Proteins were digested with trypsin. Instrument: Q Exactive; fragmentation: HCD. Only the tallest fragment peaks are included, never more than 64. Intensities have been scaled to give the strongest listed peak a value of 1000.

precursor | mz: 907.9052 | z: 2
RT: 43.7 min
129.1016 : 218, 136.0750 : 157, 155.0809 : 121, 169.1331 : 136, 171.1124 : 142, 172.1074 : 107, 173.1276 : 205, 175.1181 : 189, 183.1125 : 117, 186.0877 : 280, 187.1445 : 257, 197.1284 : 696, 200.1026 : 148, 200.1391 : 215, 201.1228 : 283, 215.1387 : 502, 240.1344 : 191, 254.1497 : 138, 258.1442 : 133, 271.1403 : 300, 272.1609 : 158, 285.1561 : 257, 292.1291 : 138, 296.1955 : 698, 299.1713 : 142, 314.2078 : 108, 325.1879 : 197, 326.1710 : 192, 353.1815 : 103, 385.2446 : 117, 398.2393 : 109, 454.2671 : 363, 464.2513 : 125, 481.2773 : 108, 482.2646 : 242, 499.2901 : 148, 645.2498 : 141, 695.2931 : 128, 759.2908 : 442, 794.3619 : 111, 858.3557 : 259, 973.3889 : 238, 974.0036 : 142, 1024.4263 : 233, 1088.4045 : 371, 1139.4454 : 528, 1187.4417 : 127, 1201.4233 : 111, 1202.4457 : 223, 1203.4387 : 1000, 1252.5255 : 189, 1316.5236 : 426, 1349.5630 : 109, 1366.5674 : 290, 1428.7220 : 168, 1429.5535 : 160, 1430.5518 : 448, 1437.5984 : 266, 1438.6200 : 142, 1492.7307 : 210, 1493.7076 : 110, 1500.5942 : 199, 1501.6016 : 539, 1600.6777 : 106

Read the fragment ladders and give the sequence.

The precursor ion (m/z 907.9052, charge 2+) has a neutral mass of 1813.796 Da.

y series, reading in from the C-terminus, initial value water plus a proton (19.018):
y1 175.1181: +156.1003 = R
y ion 645.2498: +470.1317 = a gap that this step does not resolve
y ion 759.2908: +114.0410 = N
y ion 858.3557: +99.0649 = V
y ion 973.3889: +115.0332 = D
y ion 1088.4045: +115.0156 = D
y ion 1203.4387: +115.0342 = D
y ion 1316.5236: +113.0849 = L/I
y ion 1430.5518: +114.0282 = N
y ion 1501.6016: +71.0498 = A
y ion 1600.6777: +99.0761 = V
Remainder from the last y ion to MH+: 214.13 = possibly L/I + T (order not shown)

b ions, from the N-terminus, starting at a proton (1.007):
b2 215.1387: +214.1314 = possibly L/I + T (order not shown)
b3 314.2078: +99.0691 = V
b4 385.2446: +71.0368 = A
b5 499.2901: +114.0455 = N

Partial sequence: [214.1314]VANLDDDVN[470.1317]R. L is written for L/I.

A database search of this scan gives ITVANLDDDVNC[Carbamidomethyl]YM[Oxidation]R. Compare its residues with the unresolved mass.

- IT: calculated 214.132, observed 214.1314
- C[Carbamidomethyl]YM[Oxidation]: calculated 470.129, observed 470.1317
Calculated mass 1813.797 Da; observed 1813.796 Da.

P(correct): 99%
What each peak is:
175.1181  y1
645.2498  y4
759.2908  y5
858.3557  y6
973.3889  y7
1088.4045  y8
1203.4387  y9
1316.5236  y10
1430.5518  y11
1501.6016  y12
1600.6777  y13
215.1387  b2
314.2078  b3
385.2446  b4
499.2901  b5
695.2931  y5-64
794.3619  y6-64
1139.4454  y9-64
1252.5255  y10-64
1366.5674  y11-64
1437.5984  y12-64
197.1284  b2-18
296.1955  b3-18
481.2773  b5-18
482.2646  b5-17
187.1445  a2
171.1124  int. VA
173.1276  int. TV-28
183.1125  int. TV-18
186.0877  int. AN
201.1228  int. TV
254.1497  int. TVA-18
272.1609  int. TVA
285.1561  int. VAN
299.1713  int. ANL
398.2393  int. VANL
136.0750  immonium Y